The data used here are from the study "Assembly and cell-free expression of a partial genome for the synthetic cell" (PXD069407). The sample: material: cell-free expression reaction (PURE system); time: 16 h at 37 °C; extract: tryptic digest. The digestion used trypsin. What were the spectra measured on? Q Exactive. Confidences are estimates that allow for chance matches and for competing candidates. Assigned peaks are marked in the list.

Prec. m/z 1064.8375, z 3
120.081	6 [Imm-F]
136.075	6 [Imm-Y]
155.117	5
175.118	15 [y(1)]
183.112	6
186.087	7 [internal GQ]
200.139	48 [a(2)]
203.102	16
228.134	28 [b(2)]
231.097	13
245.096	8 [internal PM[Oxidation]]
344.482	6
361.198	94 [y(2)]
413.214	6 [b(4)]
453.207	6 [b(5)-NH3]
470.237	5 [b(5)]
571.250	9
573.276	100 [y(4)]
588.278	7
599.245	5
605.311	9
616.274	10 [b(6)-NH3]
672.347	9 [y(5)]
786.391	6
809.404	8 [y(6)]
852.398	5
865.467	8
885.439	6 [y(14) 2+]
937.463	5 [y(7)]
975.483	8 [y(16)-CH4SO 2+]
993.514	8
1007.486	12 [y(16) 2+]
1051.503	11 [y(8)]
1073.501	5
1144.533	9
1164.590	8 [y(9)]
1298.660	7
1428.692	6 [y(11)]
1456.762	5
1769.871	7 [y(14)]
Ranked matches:
* NLGQGYVNFGEPM[Oxidation]PLMTYLNQHVPDWR (confidence 98%)
Modifications: oxidation on M13 | Molecular formula: C144H210N38O41S2 | Theoretical neutral mass: 3191.4957 Da | Mass error: -1.6 ppm | Intensity explained: 76% | Cleavages seen: 14 of 26 | Protein match: Glycerol-3-phosphate acyltransferase (plsB, P58130) | Position in protein: 461-487 | Observed mass: 3191.491 Da